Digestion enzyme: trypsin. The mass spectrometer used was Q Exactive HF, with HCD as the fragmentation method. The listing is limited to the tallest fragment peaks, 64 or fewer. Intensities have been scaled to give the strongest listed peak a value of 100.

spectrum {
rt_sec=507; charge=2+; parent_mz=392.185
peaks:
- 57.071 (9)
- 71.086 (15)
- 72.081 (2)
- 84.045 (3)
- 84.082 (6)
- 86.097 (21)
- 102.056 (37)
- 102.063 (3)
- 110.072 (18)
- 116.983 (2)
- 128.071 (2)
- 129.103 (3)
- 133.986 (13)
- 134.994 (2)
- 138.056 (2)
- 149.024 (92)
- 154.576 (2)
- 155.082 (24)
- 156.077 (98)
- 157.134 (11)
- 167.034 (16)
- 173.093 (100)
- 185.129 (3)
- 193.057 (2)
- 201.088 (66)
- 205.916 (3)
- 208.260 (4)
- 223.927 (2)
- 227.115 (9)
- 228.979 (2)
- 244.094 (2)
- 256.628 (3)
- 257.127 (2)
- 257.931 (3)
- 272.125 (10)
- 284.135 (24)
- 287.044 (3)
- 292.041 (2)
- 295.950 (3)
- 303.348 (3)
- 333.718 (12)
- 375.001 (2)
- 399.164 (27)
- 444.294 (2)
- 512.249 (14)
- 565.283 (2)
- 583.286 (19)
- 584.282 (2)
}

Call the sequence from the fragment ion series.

The neutral mass of the precursor (m/z 392.185, 2+) is 782.355 Da.

y series, C-terminal end first, starting from the mass of water plus a proton (19.018):
y1 156.077: +137.059 = H
y2 227.115: +71.038 = A
y3 284.135: +57.020 = G
y4 399.164: +115.029 = D
y5 512.249: +113.085 = L/I
y6 583.286: +71.037 = A
Gap between the last y ion and the whole peptide (MH+): 200.08 = a gap consistent with A + E

b ladder, starting at 1.007 for a proton, read from the N-terminus:
b2 201.088: +200.081 = a gap consistent with A + E
b3 272.125: +71.037 = A

Combined: <200.081>ALDGAH. These steps give only the mass of each gap. Leu and Ile weigh the same, so both are written L.

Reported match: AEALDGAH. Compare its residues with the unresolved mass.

Gap 200.081 -> AE (200.080)
Whole peptide: calculated 782.356 Da, measured 782.355.

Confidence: 0.99
Interpreted peaks: 173.09 (a2), 156.08 (y1), 201.09 (b2), 102.06 (imm(E)), 399.16 (y4), 284.14 (y3), 86.10 (imm(L/I)), 583.29 (y6), 110.07 (imm(H)), 512.25 (y5), 157.13 (internal AL-CO), 272.13 (b3), 227.12 (y2), 84.05 (imm(E-H2O)), 256.63 (y5^2), 185.13 (internal AL), 244.09 (internal DGA)